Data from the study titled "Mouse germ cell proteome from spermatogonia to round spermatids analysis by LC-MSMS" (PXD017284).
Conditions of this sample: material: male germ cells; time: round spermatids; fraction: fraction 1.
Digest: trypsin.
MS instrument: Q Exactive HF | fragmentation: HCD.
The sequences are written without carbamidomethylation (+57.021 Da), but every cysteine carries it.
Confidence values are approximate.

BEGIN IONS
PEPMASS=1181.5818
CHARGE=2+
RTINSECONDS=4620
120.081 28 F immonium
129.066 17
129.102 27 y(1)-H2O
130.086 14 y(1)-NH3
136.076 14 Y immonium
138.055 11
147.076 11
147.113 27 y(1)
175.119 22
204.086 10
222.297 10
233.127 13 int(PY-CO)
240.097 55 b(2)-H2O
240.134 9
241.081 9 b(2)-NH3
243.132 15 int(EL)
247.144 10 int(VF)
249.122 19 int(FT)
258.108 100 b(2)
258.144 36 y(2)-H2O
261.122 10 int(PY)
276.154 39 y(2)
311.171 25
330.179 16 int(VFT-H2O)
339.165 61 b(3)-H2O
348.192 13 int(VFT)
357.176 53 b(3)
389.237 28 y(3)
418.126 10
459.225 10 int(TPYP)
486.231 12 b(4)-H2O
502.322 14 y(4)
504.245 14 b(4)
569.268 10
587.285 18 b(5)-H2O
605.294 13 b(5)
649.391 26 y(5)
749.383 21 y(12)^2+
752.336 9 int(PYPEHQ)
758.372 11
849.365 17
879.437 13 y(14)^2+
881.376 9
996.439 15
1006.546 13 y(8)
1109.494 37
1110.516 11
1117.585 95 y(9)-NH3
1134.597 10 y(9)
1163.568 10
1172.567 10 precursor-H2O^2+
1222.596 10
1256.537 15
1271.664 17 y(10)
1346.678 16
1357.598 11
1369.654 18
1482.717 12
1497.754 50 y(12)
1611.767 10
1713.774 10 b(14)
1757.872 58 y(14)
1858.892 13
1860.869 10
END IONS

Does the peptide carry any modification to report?
No modifications to list.

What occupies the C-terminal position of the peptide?
That is lysine (K).

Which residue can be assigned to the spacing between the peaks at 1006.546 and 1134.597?
The gap amounts to 128.051; the matching residue is glutamine (Q) at residue mass 128.059.

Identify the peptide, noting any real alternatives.
EQVFTPYPEHQELDFLIEK - 0.99

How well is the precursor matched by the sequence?
The error is -1.6 ppm relative to the theoretical m/z of 1181.5837.

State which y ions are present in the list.
y1, y2, y3, y4, y5, y8, y9, y10, y12 and y14.

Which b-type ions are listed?
b2, b3, b4, b5 and b14.

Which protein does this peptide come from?
FAST kinase domain-containing protein 4 (Tbrg4, Q91YM4), residues 58 to 76.